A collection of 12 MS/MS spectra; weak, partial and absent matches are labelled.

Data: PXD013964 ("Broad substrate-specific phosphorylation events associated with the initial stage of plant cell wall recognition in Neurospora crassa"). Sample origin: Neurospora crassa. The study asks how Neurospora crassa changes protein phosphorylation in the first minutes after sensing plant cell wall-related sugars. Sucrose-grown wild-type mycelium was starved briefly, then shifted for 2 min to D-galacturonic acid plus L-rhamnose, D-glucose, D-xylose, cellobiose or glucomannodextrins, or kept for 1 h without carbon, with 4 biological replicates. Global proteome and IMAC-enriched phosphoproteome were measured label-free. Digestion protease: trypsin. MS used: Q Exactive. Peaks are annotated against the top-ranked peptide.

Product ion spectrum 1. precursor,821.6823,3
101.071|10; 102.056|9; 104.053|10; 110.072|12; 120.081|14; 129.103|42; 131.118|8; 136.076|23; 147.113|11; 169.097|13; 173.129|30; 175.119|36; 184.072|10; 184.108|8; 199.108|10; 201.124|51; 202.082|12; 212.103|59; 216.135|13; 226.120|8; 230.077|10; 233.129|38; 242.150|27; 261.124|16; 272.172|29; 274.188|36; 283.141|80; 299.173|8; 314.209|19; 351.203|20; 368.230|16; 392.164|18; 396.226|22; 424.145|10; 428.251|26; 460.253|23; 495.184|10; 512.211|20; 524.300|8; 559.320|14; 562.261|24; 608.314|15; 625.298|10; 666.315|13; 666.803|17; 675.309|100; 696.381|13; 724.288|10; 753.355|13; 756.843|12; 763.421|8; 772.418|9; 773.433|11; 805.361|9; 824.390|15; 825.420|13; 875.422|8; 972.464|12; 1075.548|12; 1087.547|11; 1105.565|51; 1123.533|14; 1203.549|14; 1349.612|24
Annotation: 175.119: y1 +R, 274.188: y2 +V, 460.253: y4 +GE, 559.320: y5 +V, 696.381: y6 +H, 825.420: y7 +E, 724.288: y12^2, 230.077: b2 +ND, 512.211: b5 +PNA, 625.298: b6 +I, 562.261: y10-98^2, 1349.612: y12-98, 675.309: y12-98^2, 756.843: y13-98^2, 805.361: y14-98^2, 424.145: b4-17, 495.184: b5-17, 202.082: a2, 283.141: internal PNA, 299.173: internal NAI, 392.164: internal MPY, 396.226: internal PNAI, 102.056: E immonium, 104.053: M immonium, 110.072: H immonium, 136.076: Y immonium
Putative IDs:
#1 NDPNAIMPYPES[+79.9663]NDEHVGEVR, 99%
Modified residues: phosphorylation on S12
Backbone bonds with an ion: 10 of 20

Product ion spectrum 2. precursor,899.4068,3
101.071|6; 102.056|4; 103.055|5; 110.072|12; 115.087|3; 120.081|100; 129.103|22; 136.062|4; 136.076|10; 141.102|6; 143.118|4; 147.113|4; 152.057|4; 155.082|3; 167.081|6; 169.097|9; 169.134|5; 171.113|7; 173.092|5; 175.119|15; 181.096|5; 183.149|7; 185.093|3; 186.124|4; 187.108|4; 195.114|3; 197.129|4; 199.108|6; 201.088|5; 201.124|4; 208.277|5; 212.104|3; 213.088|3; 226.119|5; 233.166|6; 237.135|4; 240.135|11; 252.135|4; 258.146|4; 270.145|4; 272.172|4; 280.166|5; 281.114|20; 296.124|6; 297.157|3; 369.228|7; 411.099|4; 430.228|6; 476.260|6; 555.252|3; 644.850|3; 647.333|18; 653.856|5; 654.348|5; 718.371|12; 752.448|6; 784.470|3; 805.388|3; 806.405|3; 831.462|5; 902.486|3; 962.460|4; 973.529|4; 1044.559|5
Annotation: 175.119: y1 +R, 647.333: y6, 718.371: y7 +A, 831.462: y8 +I, 902.486: y9 +A, 973.529: y10 +A, 1044.559: y11 +A, 187.108: b2 +SV, 169.097: b2-18, 102.056: E immonium
Putative IDs:
#1 SVPSEPST[+79.9663]PVAAS[+79.9663]NPAAAAIAGVMANR, 25%
#2 SVPSEPS[+79.9663]TPVAAS[+79.9663]NPAAAAIAGVMANR, 15%
#3 SVPS[+79.9663]EPSTPVAAS[+79.9663]NPAAAAIAGVMANR, 15%
#4 SVPS[+79.9663]EPST[+79.9663]PVAASNPAAAAIAGVMANR, 10%
These differ only in where the modification sits.

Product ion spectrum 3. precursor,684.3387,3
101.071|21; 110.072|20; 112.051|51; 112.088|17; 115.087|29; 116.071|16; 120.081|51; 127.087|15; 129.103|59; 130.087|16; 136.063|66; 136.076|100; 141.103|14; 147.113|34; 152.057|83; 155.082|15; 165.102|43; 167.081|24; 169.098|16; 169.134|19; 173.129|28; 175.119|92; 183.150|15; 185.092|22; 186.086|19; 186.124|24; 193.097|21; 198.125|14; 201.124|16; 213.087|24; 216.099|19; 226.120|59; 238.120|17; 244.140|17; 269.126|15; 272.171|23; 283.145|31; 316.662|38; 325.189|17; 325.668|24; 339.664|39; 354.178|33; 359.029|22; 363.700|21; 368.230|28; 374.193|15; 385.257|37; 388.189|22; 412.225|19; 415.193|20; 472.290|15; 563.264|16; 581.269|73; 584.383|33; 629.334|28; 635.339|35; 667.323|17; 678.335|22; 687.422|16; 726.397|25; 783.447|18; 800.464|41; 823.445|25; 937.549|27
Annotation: 175.119: y1 +R, 629.334: y6, 726.397: y7 +P, 363.700: y7^2, 823.445: y8 +P, 412.225: y8^2, 186.124: a2, 678.335: parent-18^3, 101.071: Q immonium, 112.088: R-17 immonium
Putative IDs:
#1 NVPSS[+79.9663]PAVLPDAPPPGATQR, 45%
#2 NVPS[+79.9663]SPAVLPDAPPPGATQR, 15%
These differ only in where the modification sits.

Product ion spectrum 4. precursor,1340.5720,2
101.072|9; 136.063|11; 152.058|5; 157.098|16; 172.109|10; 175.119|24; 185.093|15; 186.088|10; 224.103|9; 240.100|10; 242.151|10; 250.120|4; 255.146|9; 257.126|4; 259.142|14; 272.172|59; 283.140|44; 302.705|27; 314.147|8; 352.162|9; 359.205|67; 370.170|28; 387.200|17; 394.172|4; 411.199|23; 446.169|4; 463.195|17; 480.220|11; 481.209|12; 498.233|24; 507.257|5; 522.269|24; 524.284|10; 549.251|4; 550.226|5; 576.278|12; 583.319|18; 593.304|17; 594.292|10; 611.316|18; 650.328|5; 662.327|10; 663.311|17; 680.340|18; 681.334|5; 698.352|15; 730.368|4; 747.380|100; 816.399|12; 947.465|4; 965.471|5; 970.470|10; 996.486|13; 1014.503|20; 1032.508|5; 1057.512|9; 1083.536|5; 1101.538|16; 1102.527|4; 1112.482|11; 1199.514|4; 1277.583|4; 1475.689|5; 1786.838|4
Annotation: 175.119: y1 +R, 272.172: y2 +P, 359.205: y3 +S, 522.269: y4 +Y, 650.328: y5 +Q, 747.380: y6 +P, 1112.482: y9 +PTS[+79.9663], 1199.514: y10 +S, 185.093: b2 +SP, 370.170: b4 +GQ, 498.233: b5 +Q, 611.316: b6 +L, 698.352: b7 +S, 255.146: y2-17, 816.399: y7-98, 1014.503: y9-98, 1101.538: y10-98, 224.103: b3-18, 352.162: b4-18, 480.220: b5-18, 481.209: b5-17, 593.304: b6-18, 594.292: b6-17, 680.340: b7-18, 965.471: b10-98, 157.098: a2, 583.319: a6, 186.088: internal GQ, 242.151: internal QL, 257.126: internal QQ, 283.140: internal PGQ, 314.147: internal GQQ, 411.199: internal PGQQ, 524.284: internal PGQQL, 101.072: Q immonium
Putative IDs:
#1 SPGQQLSPTS[+79.9663]PTGYSPTS[+79.9663]PQYSPR, 65%
#2 SPGQQLSPTSPT[+79.9663]GYSPTS[+79.9663]PQYSPR, 15%
#3 SPGQQLSPT[+79.9663]SPTGYSPTS[+79.9663]PQYSPR, 10%
These differ only in where the modification sits.

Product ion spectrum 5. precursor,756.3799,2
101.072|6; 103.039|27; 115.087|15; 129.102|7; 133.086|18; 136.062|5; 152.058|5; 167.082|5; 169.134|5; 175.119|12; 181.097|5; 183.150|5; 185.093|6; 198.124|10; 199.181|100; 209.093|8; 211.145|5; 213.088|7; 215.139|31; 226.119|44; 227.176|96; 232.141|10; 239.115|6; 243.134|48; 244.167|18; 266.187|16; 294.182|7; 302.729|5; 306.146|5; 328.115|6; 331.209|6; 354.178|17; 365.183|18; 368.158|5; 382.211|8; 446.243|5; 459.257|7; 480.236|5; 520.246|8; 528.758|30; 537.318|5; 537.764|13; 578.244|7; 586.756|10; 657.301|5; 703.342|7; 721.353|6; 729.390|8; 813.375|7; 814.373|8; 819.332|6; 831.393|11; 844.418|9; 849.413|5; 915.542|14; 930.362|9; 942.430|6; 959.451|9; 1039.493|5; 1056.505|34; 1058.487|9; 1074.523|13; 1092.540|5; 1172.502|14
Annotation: 244.167: y2 +PK, 819.332: y7, 1172.502: y10 +PQQ, 586.756: y10^2, 227.176: b2 +LI, 129.102: y1-18, 721.353: y7-98, 849.413: y8-98, 930.362: y8-17, 1074.523: y10-98, 537.764: y10-98^2, 578.244: y10-17^2, 199.181: a2, 354.178: internal PQQ, 101.072: Q immonium
Putative IDs:
#1 LIIPQQSSFSS[+79.9663]PK, 65%
#2 LIIPQQSSFS[+79.9663]SPK, 10%
#3 LIIPQQSS[+79.9663]FSSPK, 5%
#4 LIIPQQS[+79.9663]SFSSPK, 5%
These differ only in where the modification sits.

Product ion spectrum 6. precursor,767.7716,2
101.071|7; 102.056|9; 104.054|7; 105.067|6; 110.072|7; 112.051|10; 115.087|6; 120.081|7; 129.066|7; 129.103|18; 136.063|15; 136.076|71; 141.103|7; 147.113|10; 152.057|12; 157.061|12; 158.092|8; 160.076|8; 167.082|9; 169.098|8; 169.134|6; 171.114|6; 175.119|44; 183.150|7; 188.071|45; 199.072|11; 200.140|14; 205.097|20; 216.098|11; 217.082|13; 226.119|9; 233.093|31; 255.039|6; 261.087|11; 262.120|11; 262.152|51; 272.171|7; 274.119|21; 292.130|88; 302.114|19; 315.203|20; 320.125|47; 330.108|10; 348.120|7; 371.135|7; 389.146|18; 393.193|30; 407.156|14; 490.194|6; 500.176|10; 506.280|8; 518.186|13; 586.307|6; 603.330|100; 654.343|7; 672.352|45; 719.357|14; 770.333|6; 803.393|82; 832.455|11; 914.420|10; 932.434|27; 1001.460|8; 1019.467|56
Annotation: 175.119: y1 +R, 262.152: y2 +S, 393.193: y3 +M, 506.280: y4 +L, 603.330: y5 +P, 770.333: y6 +S[+79.9663], 255.039: b2 +SS[+79.9663], 158.092: y1-17, 586.307: y5-17, 672.352: y6-98, 803.393: y7-98, 932.434: y8-98, 1019.467: y9-98, 157.061: b2-98, 320.125: b3-98, 407.156: b4-98, 199.072: internal SE-18, 217.082: internal SE, 102.056: E immonium, 104.054: M immonium, 136.076: Y immonium
Putative IDs:
#1 SS[+79.9663]YSEMS[+79.9663]PLMSR, 70%
#2 S[+79.9663]SYSEMS[+79.9663]PLMSR, 25%
These differ only in where the modification sits.

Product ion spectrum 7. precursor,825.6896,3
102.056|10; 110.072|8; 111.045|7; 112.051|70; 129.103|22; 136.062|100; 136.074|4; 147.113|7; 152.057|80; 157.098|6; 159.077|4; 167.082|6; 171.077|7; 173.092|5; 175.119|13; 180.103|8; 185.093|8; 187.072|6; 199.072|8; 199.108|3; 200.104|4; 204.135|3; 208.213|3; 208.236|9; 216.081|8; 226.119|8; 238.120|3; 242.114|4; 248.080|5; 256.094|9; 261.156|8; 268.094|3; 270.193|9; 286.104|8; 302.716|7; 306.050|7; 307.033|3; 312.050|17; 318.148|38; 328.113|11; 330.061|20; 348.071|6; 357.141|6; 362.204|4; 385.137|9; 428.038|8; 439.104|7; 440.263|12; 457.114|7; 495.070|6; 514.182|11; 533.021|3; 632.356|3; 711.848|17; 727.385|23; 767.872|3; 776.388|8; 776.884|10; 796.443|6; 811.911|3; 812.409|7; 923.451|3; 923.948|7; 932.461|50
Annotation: 175.119: y1 +R, 711.848: y13^2, 811.911: y15^2 +SL, 932.461: y18^2 +PGS, 187.072: b2 +DA, 923.451: y18-18^2, 923.948: y18-17^2, 256.094: b3-98, 385.137: b4-98, 514.182: b5-98, 159.077: a2, 102.056: E immonium, 812.409: y15^2+i
Putative IDs:
#1 DAS[+79.9663]EEPGSSLPSNRPENGPQGNR, 90%
Modified residues: phosphorylation on S3
Backbone bonds with an ion: 5 of 22

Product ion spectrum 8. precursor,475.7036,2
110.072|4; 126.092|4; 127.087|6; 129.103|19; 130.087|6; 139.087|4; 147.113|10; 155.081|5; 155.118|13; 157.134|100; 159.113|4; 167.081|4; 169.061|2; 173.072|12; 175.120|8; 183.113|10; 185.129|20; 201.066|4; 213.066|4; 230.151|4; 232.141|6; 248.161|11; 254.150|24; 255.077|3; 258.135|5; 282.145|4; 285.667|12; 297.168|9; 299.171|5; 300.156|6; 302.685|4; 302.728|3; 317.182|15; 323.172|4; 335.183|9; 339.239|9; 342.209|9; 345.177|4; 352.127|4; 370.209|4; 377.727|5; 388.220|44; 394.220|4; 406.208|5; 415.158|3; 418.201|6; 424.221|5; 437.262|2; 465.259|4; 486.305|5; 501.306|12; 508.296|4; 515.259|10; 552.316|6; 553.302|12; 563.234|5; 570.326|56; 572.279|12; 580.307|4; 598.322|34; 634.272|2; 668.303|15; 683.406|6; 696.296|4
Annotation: 147.113: y1 +K, 248.161: y2 +T, 415.158: y3 +S[+79.9663], 185.129: b2 +AL, 352.127: b3 +S[+79.9663], 129.103: y1-18, 130.087: y1-17, 230.151: y2-18, 317.182: y3-98, 388.220: y4-98, 501.306: y5-98, 668.303: y6-98, 254.150: b3-98, 157.134: a2
Putative IDs:
#1 ALS[+79.9663]LAS[+79.9663]TK, 95%
Modified residues: phosphorylation on S3 and phosphorylation on S6
Backbone bonds with an ion: 5 of 7

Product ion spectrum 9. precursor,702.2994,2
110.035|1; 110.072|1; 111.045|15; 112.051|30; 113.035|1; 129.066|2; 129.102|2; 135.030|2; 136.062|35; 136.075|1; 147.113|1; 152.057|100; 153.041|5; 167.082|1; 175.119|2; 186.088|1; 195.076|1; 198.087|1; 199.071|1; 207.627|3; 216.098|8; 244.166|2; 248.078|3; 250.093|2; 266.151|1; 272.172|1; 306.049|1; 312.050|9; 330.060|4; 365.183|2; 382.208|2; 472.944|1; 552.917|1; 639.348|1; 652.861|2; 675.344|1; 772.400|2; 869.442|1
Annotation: 147.113: y1 +K, 244.166: y2 +P, 216.098: b2 +TN, 129.102: y1-18, 198.087: b2-18, 199.071: b2-17
Putative IDs:
#1 TNMSTNGVTSS[+79.9663]PK, 40%
#2 TNMSTNGVTS[+79.9663]SPK, 15%
#3 TNMS[+79.9663]TNGVTSSPK, 15%
#4 TNMSTNGVT[+79.9663]SSPK, 10%
These differ only in where the modification sits.

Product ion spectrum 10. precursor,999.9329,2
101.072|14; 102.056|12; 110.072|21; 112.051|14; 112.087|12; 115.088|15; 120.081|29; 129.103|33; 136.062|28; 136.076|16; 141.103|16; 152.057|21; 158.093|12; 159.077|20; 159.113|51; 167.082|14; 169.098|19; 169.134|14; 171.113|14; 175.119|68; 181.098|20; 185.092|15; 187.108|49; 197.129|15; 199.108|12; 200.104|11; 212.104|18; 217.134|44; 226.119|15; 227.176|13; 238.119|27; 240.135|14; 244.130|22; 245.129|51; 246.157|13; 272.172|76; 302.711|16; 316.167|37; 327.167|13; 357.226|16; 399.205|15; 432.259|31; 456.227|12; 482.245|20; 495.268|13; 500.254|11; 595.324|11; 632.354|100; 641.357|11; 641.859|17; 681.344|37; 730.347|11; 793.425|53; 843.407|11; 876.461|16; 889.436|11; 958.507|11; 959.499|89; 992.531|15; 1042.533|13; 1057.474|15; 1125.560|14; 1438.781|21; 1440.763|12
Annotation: 175.119: y1 +R, 246.157: y2 +A, 432.259: y4 +SV, 595.324: y5 +Y, 793.425: y7 +PT, 1057.474: y9 +PS[+79.9663], 187.108: b2 +SV, 244.130: b3 +G, 158.093: y1-17, 959.499: y9-98, 730.347: y13-18^2, 169.098: b2-18, 226.119: b3-18, 327.167: b4-98, 159.113: a2, 316.167: internal PFA, 112.087: R-17 immonium, 120.081: F immonium, 136.076: Y immonium
Putative IDs:
#1 SVGT[+79.9663]PFATTPS[+79.9663]PTYSVAR, 50%
#2 SVGTPFATT[+79.9663]PS[+79.9663]PTYSVAR, 30%
#3 SVGTPFAT[+79.9663]TPS[+79.9663]PTYSVAR, 15%
These differ only in where the modification sits.

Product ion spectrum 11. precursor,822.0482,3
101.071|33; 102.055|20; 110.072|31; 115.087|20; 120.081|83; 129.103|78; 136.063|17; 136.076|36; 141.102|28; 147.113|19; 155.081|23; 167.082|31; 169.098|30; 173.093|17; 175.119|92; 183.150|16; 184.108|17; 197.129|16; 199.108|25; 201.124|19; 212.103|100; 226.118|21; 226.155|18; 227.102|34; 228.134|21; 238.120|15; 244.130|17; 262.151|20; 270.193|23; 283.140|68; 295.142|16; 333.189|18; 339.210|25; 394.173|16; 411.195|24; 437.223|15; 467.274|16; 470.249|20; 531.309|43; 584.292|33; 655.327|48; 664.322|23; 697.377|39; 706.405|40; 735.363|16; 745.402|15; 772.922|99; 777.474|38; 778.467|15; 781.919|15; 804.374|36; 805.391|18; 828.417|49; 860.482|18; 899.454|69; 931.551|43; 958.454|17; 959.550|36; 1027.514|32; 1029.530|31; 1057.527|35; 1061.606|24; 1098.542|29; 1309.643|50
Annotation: 175.119: y1 +R, 262.151: y2 +S, 333.189: y3 +A, 470.249: y4 +H, 584.292: y5 +N, 697.377: y6 +L, 828.417: y7 +M, 899.454: y8 +A, 1027.514: y9 +Q, 1098.542: y10 +A, 1309.643: y12 +PN, 655.327: y12^2, 270.193: b2 +RL, 664.322: b5 +S[+79.9663]QV, 735.363: b6 +A, 467.274: b4-98, 804.374: b7-98, 958.454: b9-98, 1057.527: b10-98, 283.140: internal PNA, 101.071: Q immonium, 110.072: H immonium
Putative IDs:
#1 RLS[+79.9663]QVAS[+79.9663]PGVPNAQAMLNHASR, 99%
Modified residues: phosphorylation on S3 and phosphorylation on S7
Backbone bonds with an ion: 14 of 21

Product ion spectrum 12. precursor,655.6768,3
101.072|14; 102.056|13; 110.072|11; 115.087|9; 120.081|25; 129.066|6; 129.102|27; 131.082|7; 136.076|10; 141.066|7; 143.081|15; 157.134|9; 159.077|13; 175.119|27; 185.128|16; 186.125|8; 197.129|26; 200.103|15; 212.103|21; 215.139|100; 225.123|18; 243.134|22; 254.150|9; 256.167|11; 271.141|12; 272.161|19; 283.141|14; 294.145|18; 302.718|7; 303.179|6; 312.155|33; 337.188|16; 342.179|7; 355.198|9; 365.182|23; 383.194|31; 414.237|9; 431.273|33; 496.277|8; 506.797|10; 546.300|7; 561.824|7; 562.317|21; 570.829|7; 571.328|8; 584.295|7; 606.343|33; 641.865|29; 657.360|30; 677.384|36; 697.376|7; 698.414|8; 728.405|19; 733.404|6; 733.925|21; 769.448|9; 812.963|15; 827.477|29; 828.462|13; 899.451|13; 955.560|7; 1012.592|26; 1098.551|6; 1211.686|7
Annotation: 175.119: y1 +R, 303.179: y2 +Q, 431.273: y3 +K, 546.300: y4 +D, 243.134: b2 +EL, 728.405: y6-98, 827.477: y7-98, 414.237: y7-98^2, 1012.592: y9-98, 506.797: y9-98^2, 570.829: y10-98^2, 1211.686: y11-98, 606.343: y11-98^2, 641.865: y12-98^2, 677.384: y13-98^2, 733.925: y14-98^2, 769.448: y15-98^2, 812.963: y16-98^2, 225.123: b2-18, 312.155: b3-18, 383.194: b4-18, 496.277: b5-18, 102.056: a1, 215.139: a2, 115.087: internal AA-28, 131.082: internal SA-28, 141.066: internal SA-18, 143.081: internal AA, 157.134: internal AL-28, 159.077: internal SA, 185.128: internal AL, 186.125: internal GK, 200.103: internal AQ, 254.150: internal LSA-18, 256.167: internal ALA, 271.141: internal AAQ, 272.161: internal LSA, 342.179: internal AAAQ, 101.072: Q immonium, 571.328: y10-98^2+i
Putative IDs:
#1 ELSALAAAQGKVS[+79.9663]LDKQR, 99%
Modified residues: phosphorylation on S13
Backbone bonds with an ion: 5 of 17